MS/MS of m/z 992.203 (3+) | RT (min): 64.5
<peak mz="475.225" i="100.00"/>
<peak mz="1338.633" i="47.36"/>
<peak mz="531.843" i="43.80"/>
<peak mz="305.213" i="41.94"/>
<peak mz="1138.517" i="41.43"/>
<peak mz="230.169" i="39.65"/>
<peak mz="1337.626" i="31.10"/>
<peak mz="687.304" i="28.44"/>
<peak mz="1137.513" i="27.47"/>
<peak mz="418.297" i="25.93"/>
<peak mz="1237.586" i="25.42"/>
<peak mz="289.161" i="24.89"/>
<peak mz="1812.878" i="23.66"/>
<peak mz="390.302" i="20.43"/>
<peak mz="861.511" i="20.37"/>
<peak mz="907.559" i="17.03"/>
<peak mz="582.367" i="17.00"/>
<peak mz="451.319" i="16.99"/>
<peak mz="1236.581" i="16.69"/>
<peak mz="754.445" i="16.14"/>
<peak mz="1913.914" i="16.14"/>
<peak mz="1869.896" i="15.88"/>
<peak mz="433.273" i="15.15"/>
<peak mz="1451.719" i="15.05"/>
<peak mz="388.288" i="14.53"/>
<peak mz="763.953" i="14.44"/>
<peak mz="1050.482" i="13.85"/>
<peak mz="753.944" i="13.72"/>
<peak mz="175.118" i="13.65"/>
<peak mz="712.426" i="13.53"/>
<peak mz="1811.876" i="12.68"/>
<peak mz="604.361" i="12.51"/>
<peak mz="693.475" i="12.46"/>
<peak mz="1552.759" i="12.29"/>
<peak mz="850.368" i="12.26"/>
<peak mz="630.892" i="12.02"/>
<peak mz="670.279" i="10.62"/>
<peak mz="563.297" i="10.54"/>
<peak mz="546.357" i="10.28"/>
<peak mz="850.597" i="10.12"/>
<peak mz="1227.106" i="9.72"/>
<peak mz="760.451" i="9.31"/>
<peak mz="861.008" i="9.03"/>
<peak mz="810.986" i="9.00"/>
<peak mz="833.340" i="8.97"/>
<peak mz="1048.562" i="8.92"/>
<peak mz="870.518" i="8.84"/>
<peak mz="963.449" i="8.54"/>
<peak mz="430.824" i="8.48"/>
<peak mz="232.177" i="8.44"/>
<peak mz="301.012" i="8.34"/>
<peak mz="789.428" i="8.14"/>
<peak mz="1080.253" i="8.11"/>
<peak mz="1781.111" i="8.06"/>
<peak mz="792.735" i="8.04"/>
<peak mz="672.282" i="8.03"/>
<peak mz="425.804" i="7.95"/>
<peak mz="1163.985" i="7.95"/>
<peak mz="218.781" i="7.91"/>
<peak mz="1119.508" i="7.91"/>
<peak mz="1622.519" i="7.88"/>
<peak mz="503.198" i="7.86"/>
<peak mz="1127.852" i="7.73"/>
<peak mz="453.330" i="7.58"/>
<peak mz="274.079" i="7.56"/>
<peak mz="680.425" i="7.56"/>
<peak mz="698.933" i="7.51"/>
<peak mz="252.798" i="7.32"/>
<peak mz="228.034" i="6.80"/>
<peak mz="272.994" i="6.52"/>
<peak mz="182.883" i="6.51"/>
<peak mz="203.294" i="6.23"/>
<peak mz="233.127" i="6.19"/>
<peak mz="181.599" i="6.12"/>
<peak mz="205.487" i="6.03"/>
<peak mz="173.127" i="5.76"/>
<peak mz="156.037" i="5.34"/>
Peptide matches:
  [TMTpro]-LK[TMTpro]PDTPYTITVSSLYPDGEGGR: 0.99
Chemical formula: C121[13C]14H214N28[15N]4O42
Calculated monoisotopic mass: 2973.5944 Da
Cleavages seen: 16 of 21
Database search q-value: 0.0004
Protein: Collagen alpha-1(XII) chain (COL12A1, Q99715)
Species: Homo sapiens
Residues whose order the peaks leave open: P3-D4, T8-I9, P16-D17, G18-E19
Fragment matches: 175.12 = y1 +R, 289.16 = y3 +GG, 475.23 = y5 +GE, 687.30 = y7 +PD, 850.37 = y8 +Y, 963.45 = y9 +L, 1050.48 = y10 +S, 1137.51 = y11 +S, 1236.58 = y12 +V, 1337.63 = y13 +T, 1811.88 = y17, 418.30 = b1 +[TMTpro]-L, 850.60 = b2 +K[TMTpro], 425.80 = b2++, 531.84 = b4++ +PD, 582.37 = b5++ +T, 630.89 = b6++ +P, 712.43 = b7++ +Y, 670.28 = y7-NH3, 833.34 = y8-NH3, 1119.51 = y11-H2O, 753.94 = b8-H2O++, 861.01 = b10-H2O++, 390.30 = a1, 305.21 = cleaved tag, 754.45 = b8-H2O++ 13C, 1237.59 = y12 13C, 1338.63 = y13 13C, 1812.88 = y17 13C

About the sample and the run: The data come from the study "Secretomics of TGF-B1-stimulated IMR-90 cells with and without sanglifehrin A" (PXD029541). Sample organism: Homo sapiens. Sample conditions: strain: IMR-90; material: lung fibroblast culture supernatant (secretome); method: TMT multiplexed, Orbitrap Fusion Lumos; extract: tryptic peptides. Proteins were subjected to digestion with trypsin.